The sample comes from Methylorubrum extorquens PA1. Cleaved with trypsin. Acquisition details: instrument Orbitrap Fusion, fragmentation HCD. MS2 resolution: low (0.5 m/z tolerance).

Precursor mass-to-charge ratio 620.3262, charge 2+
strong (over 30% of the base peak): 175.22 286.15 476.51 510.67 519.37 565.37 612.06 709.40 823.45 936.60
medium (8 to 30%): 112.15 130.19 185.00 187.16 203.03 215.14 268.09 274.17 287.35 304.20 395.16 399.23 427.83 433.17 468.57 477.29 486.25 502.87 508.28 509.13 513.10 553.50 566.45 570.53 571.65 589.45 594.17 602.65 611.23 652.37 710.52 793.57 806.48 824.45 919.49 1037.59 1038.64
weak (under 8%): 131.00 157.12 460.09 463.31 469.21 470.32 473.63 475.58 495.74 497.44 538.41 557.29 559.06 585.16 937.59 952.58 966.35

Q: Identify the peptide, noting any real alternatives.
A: {"TTTLNGSGPHVR": 0.99}

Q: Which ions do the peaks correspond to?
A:
| m/z | ion |
|---|---|
| 157.12 | y1-H2O |
| 175.22 | y1 or a2 |
| 203.03 | b2 |
| 274.17 | y2 |
| 286.15 | b3-H2O |
| 304.20 | b3 |
| 399.23 | b4-H2O |
| 508.28 | y4 |
| 519.37 | y10++ |
| 565.37 | y5 |
| 566.45 | y5 13C |
| 611.23 | prec-H2O++ |
| 652.37 | y6 |
| 709.40 | y7 |
| 710.52 | y7 13C |
| 823.45 | y8 |
| 824.45 | y8 13C |
| 919.49 | y9-NH3 |
| 936.60 | y9 |
| 937.59 | y9 13C |
| 966.35 | b10 |
| 1037.59 | y10 |
| 1038.64 | y10 13C |

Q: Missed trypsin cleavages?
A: No.

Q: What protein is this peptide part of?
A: Ornithine carbamoyltransferase (argF, A0AAX3WCY3), residues 2 to 13 (not unique: other genes encoding it, 1).

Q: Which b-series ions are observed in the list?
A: b2, b3 and b10.

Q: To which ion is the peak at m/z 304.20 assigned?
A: m/z 304.20 is identified as b3, representing the first 3 residues (TTT), charge 1+.